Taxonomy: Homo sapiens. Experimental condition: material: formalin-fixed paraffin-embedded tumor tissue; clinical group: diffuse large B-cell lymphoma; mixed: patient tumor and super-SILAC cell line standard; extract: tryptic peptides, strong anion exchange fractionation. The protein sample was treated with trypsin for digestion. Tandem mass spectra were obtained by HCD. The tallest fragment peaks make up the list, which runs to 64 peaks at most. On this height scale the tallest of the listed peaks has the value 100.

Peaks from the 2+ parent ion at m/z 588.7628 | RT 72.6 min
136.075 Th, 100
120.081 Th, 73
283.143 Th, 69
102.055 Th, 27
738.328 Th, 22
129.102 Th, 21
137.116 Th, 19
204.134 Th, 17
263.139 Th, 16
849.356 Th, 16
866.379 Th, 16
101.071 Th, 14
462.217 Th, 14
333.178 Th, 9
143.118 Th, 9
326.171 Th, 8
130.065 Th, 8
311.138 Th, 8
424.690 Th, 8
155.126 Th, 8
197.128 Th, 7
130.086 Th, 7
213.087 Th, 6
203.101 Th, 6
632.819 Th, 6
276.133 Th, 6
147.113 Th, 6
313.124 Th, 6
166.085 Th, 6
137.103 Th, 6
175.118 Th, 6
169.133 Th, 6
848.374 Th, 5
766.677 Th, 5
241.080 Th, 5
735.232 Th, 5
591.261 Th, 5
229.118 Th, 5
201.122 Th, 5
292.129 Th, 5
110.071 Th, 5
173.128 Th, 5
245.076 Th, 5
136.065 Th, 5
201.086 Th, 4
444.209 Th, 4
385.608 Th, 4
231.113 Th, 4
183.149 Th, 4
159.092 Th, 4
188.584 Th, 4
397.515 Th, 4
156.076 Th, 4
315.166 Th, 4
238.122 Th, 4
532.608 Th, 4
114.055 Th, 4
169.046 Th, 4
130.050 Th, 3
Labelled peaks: y1 +K (147.113); y2 +G (204.134); y3 +E (333.178); y4 +E (462.217); y5 +Q[Deamidated] (591.261); y6 +F (738.328); y7 +Q (866.379); b2 +YF (311.138); y1-H2O (129.102); y1-NH3 (130.086); y3-H2O (315.166); y4-H2O (444.209); y7-H2O (848.374); y7-NH3 (849.356); y7-H2O++ (424.690); a2 (283.143); int. FQ (276.133); imm Q (101.071); imm E (102.055); imm F (120.081); imm Y (136.075)
Proposed sequence: YFQFQ[Deamidated]EEGK
Chance of being right: 99%
Not ruled out: none
Modified residues: deamidation on Q5 | Intensity explained: 67% | Cleavages seen: 7 of 8 | Protein match: Actin-related protein 2/3 complex subunit 2 (ARPC2, O15144) | Organism: Homo sapiens | Precursor neutral mass: 1175.511 Da